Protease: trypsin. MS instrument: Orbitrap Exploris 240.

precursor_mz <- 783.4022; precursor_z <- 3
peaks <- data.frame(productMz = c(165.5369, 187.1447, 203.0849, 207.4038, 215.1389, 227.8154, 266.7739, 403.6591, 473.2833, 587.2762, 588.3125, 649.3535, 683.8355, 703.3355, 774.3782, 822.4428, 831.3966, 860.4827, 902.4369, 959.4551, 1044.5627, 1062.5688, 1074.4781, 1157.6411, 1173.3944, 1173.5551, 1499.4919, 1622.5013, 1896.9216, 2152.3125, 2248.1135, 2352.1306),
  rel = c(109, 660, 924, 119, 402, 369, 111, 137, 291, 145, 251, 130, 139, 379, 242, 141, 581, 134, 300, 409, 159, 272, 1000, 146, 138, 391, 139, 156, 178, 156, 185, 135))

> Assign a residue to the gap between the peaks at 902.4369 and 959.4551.
A residue mass of 57.0215, that of glycine (G), matches the observed gap of 57.0182.

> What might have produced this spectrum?
TITVTKDTTTIVDGAGADDAVAGR
Probability: 0.99
Alternatives: none close

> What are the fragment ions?
1074.48,y12
187.14,a2
831.40,y9
959.46,y11
215.14,b2
1173.56,y13
703.34,y7
902.44,y10
473.28,y5
1062.57,b10
588.31,y6
774.38,y8
1044.56,b10-H2O
1157.64,b11-H2O
587.28,y13²⁺
860.48,b8